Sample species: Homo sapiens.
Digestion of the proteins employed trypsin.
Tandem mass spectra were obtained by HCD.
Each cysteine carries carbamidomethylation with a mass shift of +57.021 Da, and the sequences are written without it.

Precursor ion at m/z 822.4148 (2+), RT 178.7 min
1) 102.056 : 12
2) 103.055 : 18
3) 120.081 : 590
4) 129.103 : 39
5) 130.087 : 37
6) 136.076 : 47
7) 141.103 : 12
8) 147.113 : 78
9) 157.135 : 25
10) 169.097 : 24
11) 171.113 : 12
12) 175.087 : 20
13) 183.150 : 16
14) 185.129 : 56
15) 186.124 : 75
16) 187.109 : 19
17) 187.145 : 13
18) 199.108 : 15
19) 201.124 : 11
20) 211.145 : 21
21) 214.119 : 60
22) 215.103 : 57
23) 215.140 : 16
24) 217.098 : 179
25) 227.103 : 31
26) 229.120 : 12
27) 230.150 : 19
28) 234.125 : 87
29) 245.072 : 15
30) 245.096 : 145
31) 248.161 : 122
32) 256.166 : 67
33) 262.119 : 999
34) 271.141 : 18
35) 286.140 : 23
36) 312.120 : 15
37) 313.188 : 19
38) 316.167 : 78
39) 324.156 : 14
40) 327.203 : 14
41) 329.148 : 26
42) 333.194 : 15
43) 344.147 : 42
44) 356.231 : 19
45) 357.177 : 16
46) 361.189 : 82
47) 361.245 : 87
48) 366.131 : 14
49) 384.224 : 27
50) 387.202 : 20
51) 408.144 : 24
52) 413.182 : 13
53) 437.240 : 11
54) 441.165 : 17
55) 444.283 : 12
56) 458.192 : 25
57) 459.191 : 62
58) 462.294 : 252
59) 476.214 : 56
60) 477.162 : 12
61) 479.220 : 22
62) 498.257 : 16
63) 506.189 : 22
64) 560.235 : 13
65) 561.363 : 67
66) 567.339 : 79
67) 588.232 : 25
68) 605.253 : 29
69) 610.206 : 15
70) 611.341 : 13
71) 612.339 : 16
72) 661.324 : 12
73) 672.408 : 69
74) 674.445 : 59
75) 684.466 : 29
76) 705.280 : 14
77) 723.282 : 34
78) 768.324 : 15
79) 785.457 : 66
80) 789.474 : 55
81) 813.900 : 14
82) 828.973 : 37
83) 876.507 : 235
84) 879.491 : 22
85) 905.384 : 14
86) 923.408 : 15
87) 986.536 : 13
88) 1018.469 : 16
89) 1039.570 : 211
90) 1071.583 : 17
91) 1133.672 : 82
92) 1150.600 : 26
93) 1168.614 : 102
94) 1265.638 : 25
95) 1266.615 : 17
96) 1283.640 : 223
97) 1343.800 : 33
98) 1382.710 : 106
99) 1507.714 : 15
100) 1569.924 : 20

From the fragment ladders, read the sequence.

The 2+ precursor ion, m/z 822.4148, has neutral mass 1642.815 Da.

y fragments, read from the C-terminus, starting with one water and one proton (19.018):
y1 147.113: +128.095 = K
y2 248.161: +101.048 = T
y3 361.245: +113.084 = L/I
y4 462.294: +101.049 = T
y5 561.363: +99.069 = V
y6 674.445: +113.082 = L/I
y7 789.474: +115.029 = D
y8 876.507: +87.033 = S
y9 1039.570: +163.063 = Y
y10 1168.614: +129.044 = E
y11 1283.640: +115.026 = D
y12 1382.710: +99.070 = V
Gap between the last y ion and the whole peptide (MH+): 261.11 = a gap, perhaps F + N

In the b series, reading runs from the N-terminus and begins at a proton (1.007):
b2 262.119: +261.112 = a gap, perhaps F + N
b3 361.189: +99.070 = V
b4 476.214: +115.025 = D
b5 605.253: +129.039 = E
b6 768.324: +163.071 = Y

Reading, N- to C-terminus: (261.112 Da)VDEYSDLVTLTK (unresolved stretches are given as masses). Read L as L or I.

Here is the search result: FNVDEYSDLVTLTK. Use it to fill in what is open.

261.112 = FN (calculated 261.111)
Peptide mass: 1642.809 Da (calculated).

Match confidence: very strong
What each peak is: Imm-E at 102.056, Imm-F at 120.081, y1-H2O at 129.103, y1-NH3 at 130.087, Imm-Y at 136.076, y1 at 147.113, int NV-CO at 186.124, int VD-CO at 187.109, int TL-CO at 187.145, int VT at 201.124, int NV at 214.119, int VD at 215.103, int TL at 215.140, int DL at 229.120, y2-H2O at 230.150, a2 at 234.125, b2-NH3 at 245.096, y2 at 248.161, b2 at 262.119, int NVD at 329.148, a3 at 333.194, int VDE at 344.147, b3 at 361.189, y3 at 361.245, int YSD at 366.131, int DEY at 408.144, y4-H2O at 444.283, int NVDE at 458.192, b4-NH3 at 459.191, y4 at 462.294, b4 at 476.214, y5 at 561.363, b5-NH3 at 588.232, b5 at 605.253, y6 at 674.445, b6 at 768.324, y7 at 789.474, precursor-NH3^2+ at 813.900, y8 at 876.507, y9 at 1039.570, y10-H2O at 1150.600, y10 at 1168.614, y11-H2O at 1265.638, y11-NH3 at 1266.615, y11 at 1283.640, y12 at 1382.710